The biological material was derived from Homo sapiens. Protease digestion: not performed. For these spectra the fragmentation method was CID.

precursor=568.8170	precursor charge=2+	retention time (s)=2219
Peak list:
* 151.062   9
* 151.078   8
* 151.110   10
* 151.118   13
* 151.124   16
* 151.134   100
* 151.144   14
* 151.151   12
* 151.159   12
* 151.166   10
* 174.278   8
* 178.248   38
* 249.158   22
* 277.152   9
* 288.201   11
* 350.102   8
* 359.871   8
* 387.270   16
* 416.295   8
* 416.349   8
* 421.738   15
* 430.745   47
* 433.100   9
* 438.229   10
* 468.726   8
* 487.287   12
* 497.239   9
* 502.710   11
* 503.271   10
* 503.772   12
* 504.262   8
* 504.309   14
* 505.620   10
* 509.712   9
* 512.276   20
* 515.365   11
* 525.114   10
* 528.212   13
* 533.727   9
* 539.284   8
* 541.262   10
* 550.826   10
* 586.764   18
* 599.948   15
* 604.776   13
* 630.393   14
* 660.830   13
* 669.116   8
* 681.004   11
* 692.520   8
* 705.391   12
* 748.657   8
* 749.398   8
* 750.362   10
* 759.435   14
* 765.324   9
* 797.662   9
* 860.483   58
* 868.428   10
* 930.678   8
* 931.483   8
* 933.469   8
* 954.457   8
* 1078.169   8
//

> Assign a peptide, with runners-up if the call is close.
#1 YLTEDVKRL (confident, 99%)

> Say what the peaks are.
288.201,y2
416.295,y3
515.365,y4
630.393,y5
759.435,y6
860.483,y7
430.745,y7++
487.287,y8++
277.152,b2
503.271,b8++
421.738,y7-H2O++
249.158,a2
503.772,b8++ 13C

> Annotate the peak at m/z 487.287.
m/z 487.287 is due to y8++, that is, the last 8 residues (LTEDVKRL), charge 2+.

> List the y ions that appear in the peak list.
y2, y3, y4, y5, y6, y7 and y8.